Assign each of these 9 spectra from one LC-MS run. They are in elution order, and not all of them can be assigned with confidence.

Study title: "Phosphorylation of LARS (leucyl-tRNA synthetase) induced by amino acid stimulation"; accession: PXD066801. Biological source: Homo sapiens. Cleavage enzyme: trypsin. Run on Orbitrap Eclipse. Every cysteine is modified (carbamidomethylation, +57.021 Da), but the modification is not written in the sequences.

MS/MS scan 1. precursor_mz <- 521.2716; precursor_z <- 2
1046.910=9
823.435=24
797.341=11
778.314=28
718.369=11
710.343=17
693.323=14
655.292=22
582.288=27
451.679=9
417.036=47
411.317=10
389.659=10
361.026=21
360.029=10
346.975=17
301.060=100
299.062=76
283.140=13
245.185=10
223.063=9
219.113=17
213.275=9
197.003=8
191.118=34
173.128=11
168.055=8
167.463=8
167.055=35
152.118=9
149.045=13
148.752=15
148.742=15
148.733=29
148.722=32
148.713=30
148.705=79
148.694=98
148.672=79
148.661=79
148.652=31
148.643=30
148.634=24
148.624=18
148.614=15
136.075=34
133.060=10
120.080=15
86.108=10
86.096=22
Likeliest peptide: AFLQTGNYK
Estimated confidence: more likely than not
Assignments: 86.096 -> immonium L/I, 120.080 -> immonium F, 136.075 -> immonium Y, 191.118 -> a2, 219.113 -> b2, 283.140 -> y5-NH3++, 582.288 -> y5, 693.323 -> y6-NH3, 710.343 -> y6, 823.435 -> y7

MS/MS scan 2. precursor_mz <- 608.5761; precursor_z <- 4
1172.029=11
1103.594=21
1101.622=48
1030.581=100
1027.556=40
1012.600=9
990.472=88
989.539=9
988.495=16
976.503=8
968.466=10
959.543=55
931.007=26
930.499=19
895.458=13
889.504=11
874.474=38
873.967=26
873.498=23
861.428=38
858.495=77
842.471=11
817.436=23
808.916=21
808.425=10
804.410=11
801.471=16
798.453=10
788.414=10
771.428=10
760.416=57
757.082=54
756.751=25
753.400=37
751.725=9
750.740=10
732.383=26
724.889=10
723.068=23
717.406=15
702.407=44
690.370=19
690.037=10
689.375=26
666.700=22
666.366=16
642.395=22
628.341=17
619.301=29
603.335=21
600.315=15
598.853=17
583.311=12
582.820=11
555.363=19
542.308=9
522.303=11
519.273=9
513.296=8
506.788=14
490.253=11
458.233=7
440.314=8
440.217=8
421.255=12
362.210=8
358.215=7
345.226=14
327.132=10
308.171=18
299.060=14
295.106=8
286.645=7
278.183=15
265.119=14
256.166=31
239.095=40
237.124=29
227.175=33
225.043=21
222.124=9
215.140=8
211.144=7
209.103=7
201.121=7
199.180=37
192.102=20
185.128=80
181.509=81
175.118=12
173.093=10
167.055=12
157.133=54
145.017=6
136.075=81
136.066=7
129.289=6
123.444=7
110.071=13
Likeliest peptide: no confident match

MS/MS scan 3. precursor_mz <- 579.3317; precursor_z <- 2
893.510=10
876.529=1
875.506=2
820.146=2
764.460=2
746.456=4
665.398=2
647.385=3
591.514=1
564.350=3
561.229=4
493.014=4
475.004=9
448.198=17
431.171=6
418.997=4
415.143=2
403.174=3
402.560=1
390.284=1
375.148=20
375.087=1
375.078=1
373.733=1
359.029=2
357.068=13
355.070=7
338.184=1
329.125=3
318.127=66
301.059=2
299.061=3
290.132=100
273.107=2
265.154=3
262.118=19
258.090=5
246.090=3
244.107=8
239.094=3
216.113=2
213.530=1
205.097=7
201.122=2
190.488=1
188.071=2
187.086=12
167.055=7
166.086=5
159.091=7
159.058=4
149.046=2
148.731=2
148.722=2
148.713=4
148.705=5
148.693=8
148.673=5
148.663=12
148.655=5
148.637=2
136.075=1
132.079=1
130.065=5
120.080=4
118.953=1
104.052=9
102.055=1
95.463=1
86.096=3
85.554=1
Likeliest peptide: VHTLLTVEVF
Estimated confidence: highly likely
Molecular formula: C55H88N12O15
Calculated monoisotopic mass: 1156.6492 Da
Explained intensity: 10%
Backbone bonds with an ion: 6 of 9
Peptide ends: one end was not made by the enzyme
Assignments: 86.096 -> immonium L/I, 102.055 -> immonium E, 120.080 -> immonium F, 166.086 -> y1, 265.154 -> y2, 338.184 -> b3, 373.733 -> b7-H2O++, 564.350 -> b5, 647.385 -> b6-H2O, 665.398 -> b6, 746.456 -> b7-H2O, 764.460 -> b7, 875.506 -> b8-H2O, 893.510 -> b8

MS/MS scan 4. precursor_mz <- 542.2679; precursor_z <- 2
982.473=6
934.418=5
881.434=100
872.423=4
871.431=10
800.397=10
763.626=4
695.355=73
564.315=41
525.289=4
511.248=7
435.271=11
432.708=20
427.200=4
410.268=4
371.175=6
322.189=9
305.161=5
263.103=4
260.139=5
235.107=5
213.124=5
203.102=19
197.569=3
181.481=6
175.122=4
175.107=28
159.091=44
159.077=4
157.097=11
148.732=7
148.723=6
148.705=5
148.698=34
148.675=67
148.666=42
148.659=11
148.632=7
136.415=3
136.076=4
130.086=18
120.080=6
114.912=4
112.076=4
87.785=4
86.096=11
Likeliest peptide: TTWMEIFR
Estimated confidence: almost certain
Molecular formula: C50H74N12O13S
Calculated monoisotopic mass: 1082.5219 Da
Explained intensity: 55%
Backbone bonds with an ion: 7 of 7
Peptide ends: one end was not made by the enzyme
Assignments: 86.096 -> immonium L/I, 120.080 -> immonium F, 159.091 -> immonium W, 175.107 -> a2, 175.122 -> y1, 203.102 -> b2, 305.161 -> y2-NH3, 322.189 -> y2, 371.175 -> b3-H2O, 432.708 -> y6-NH3++, 435.271 -> y3, 564.315 -> y4, 695.355 -> y5, 881.434 -> y6, 982.473 -> y7

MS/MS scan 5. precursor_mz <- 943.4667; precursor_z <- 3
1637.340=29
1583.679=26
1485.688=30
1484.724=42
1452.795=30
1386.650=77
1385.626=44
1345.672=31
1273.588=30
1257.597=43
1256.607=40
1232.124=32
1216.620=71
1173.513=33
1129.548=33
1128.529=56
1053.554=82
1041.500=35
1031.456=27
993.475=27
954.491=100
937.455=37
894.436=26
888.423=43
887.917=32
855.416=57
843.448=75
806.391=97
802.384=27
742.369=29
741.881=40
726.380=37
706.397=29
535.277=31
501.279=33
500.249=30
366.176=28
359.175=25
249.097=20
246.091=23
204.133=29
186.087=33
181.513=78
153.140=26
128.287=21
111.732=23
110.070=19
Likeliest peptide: VEHINLHPELDGQEYVVEFDFLGK as its M+1 isotope
Estimated confidence: highly likely
Molecular formula: C130H191N31O40
Calculated monoisotopic mass: 2826.3865 Da
Explained intensity: 47%
Backbone bonds with an ion: 11 of 23
Assignments: 110.070 -> immonium H, 186.087 -> int GQ, 204.133 -> y2, 366.176 -> b3, 535.277 -> b9++, 706.397 -> b6, 726.380 -> y6, 741.881 -> b13++, 806.391 -> b14++, 843.448 -> b7, 855.416 -> y7, 887.917 -> b15++, 888.423 -> b15++ iso1, 937.455 -> b16++, 954.491 -> y8, 1053.554 -> y9, 1216.620 -> y10, 1345.672 -> y11

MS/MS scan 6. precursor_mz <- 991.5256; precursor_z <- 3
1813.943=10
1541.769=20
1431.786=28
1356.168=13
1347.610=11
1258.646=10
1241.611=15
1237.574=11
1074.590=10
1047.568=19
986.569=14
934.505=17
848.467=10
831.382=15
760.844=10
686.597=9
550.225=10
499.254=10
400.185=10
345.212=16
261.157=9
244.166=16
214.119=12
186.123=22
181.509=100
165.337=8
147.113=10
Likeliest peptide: NVADVVIKFPEEEAPSTVLSQNLFTPK
Estimated confidence: highly likely
Molecular formula: C135H214N32O43
Calculated monoisotopic mass: 2971.5543 Da
Explained intensity: 43%
Backbone bonds with an ion: 10 of 26
Peptide ends: one end was not made by the enzyme
Assignments: 147.113 -> y1, 186.123 -> a2, 214.119 -> b2, 244.166 -> y2, 345.212 -> y3, 400.185 -> b4, 499.254 -> b5, 934.505 -> y8, 986.569 -> b9, 1047.568 -> y9, 1431.786 -> y13, 1541.769 -> b14

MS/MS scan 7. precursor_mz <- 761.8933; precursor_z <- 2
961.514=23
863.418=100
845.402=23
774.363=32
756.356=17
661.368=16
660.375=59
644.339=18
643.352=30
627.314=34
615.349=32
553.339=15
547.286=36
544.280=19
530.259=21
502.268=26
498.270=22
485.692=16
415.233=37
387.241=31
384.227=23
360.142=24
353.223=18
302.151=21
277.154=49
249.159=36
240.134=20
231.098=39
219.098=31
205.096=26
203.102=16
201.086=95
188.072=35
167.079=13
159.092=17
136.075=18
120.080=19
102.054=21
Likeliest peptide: LYVGNIPFGITEEA
Estimated confidence: highly likely
Molecular formula: C71H107N15O22
Calculated monoisotopic mass: 1521.7715 Da
Explained intensity: 66%
Backbone bonds with an ion: 5 of 13
Peptide ends: one end was not made by the enzyme
Assignments: 102.054 -> immonium E, 120.080 -> immonium F, 136.075 -> immonium Y, 201.086 -> y2-H2O, 203.102 -> int TE-CO, 205.096 -> int FG, 219.098 -> y2, 231.098 -> int TE, 249.159 -> a2, 277.154 -> b2, 302.151 -> int PFG, 360.142 -> int TEE, 384.227 -> int VGNI, 415.233 -> b4-H2O, 530.259 -> b5-NH3, 547.286 -> b5, 643.352 -> b6-NH3, 660.375 -> b6, 845.402 -> y8-H2O, 863.418 -> y8, 961.514 -> b9

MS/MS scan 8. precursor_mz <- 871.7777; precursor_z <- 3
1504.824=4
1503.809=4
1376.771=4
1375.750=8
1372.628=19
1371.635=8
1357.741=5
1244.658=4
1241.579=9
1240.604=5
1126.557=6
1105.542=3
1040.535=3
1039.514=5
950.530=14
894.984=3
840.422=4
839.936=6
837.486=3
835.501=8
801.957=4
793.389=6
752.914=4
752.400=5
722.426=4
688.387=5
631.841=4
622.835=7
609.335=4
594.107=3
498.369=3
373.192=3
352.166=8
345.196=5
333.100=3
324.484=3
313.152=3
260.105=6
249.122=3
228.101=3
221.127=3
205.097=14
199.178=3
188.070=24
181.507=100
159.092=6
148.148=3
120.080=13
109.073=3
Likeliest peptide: VTSAIHLIDPNTLQVADIDGSTFW
Estimated confidence: highly likely
Molecular formula: C118H181N29O38
Calculated monoisotopic mass: 2612.3122 Da
Explained intensity: 33%
Backbone bonds with an ion: 11 of 23
Peptide ends: one end was not made by the enzyme
Assignments: 120.080 -> immonium F, 159.092 -> immonium W, 205.097 -> y1, 313.152 -> int PNT, 352.166 -> y2, 609.335 -> b6, 622.835 -> b12-H2O++, 631.841 -> b12++, 688.387 -> b13++, 722.426 -> b7, 752.400 -> b14++, 801.957 -> b15++, 835.501 -> b8, 894.984 -> b17++, 950.530 -> b9, 1244.658 -> b12-H2O, 1357.741 -> b13-H2O, 1375.750 -> b13, 1503.809 -> b14, 1504.824 -> b14 iso1

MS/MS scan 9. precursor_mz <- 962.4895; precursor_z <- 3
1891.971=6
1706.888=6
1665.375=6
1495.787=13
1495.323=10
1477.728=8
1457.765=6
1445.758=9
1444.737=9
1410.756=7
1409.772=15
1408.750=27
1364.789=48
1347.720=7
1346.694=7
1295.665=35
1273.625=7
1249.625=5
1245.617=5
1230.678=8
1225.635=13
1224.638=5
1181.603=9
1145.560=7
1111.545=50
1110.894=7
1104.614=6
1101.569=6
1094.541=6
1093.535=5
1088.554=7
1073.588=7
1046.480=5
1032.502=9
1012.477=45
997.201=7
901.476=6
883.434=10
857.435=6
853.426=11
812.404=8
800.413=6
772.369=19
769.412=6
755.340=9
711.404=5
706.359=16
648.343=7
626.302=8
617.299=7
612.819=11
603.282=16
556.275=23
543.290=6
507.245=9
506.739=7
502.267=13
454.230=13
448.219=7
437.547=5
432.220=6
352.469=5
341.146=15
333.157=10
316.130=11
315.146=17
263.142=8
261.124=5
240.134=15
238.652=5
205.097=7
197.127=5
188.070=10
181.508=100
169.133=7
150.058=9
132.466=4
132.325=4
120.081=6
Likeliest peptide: SVHPYEVAEVIALPVEQGNFPYLQW
Estimated confidence: highly likely
Molecular formula: C137H197N31O38
Calculated monoisotopic mass: 2884.4436 Da
Explained intensity: 38%
Backbone bonds with an ion: 11 of 24
Peptide ends: one end was not made by the enzyme
Assignments: 120.081 -> immonium F, 205.097 -> y1, 315.146 -> y2-H2O, 316.130 -> y2-NH3, 333.157 -> y2, 454.230 -> int PVEQ, 502.267 -> int PYLQ, 506.739 -> b9++, 556.275 -> b10++, 612.819 -> b11++, 648.343 -> b12++, 706.359 -> y5, 812.404 -> b7, 853.426 -> y6, 883.434 -> b8, 1012.477 -> b9, 1093.535 -> b10-H2O, 1094.541 -> b10-H2O iso1, 1111.545 -> b10, 1224.638 -> b11, 1295.665 -> b12, 1408.750 -> b13, 1477.728 -> y12